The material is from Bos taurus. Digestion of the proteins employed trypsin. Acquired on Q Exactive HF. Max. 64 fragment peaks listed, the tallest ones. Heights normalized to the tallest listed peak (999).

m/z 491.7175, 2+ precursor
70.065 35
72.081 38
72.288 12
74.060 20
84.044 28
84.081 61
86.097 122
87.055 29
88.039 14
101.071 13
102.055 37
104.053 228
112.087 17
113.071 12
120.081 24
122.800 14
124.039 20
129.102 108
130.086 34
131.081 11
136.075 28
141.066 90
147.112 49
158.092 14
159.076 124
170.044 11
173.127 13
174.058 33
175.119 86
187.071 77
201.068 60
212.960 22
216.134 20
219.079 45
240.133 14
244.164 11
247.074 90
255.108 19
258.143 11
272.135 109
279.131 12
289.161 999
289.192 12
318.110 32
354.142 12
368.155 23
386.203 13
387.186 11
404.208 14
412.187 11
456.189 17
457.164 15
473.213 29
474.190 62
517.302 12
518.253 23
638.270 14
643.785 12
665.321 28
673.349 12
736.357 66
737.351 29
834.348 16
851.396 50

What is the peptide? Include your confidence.
#1 MDAFNQEK (confidence 0.99)

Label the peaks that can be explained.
{"y1 +K": 147.112, "y3 +QE": 404.208, "y4 +N": 518.253, "y5 +F": 665.321, "y6 +A": 736.357, "y7 +D": 851.396, "b2 +MD": 247.074, "b3 +A": 318.110, "y1-18": 129.102, "y1-17": 130.086, "y2-18": 258.143, "y3-18": 386.203, "y3-17": 387.186, "y7-17": 834.348, "a2": 219.079, "E-18 immonium": 84.044, "K-17 immonium": 84.081, "N immonium": 87.055, "D immonium": 88.039, "Q immonium": 101.071, "E immonium": 102.055, "M immonium": 104.053, "F immonium": 120.081}

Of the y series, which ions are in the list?
y1, y3, y4, y5, y6 and y7.

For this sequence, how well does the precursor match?
The error is -2.2 ppm relative to the theoretical m/z of 491.7186.